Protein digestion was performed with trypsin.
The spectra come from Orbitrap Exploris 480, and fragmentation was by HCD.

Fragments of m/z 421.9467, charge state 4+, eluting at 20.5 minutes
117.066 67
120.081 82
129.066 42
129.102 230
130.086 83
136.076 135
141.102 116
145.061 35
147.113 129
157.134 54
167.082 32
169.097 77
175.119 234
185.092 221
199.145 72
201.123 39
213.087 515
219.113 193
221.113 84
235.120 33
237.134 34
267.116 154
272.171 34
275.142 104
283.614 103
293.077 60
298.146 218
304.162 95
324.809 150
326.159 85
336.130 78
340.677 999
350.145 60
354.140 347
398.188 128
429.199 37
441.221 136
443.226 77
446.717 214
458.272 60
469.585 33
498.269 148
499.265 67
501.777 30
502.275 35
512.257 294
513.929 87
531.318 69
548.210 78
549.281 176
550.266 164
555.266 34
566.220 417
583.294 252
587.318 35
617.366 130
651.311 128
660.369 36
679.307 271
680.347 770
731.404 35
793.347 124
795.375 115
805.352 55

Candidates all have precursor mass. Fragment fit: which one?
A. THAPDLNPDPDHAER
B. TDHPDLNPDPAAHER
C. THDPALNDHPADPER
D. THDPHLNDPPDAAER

TDHPDLNPDPAAHER, labeled B. How many b and y ions does each candidate match? 3 for A, 17 for B, 3 for C and 3 for D.

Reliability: secure
Identified fragments: 340.68 is y6++, 680.35 is y6, 213.09 is PD internal, 566.22 is b5, 354.14 is b3, 512.26 is y4, 679.31 is b6, 583.29 is y5, 175.12 is y1, 185.09 is PD-CO internal, 298.15 is y8+++, 446.72 is y8++, 441.22 is y3, 651.31 is a6, 398.19 is y7++, 793.35 is b7, 141.10 is PA-CO internal, 795.38 is y7, 283.61 is b5++, 304.16 is y2, 221.11 is y3++, 548.21 is b5-H2O, 336.13 is b3-H2O, 169.10 is PA internal, 350.15 is DHP internal, 235.12 is HP internal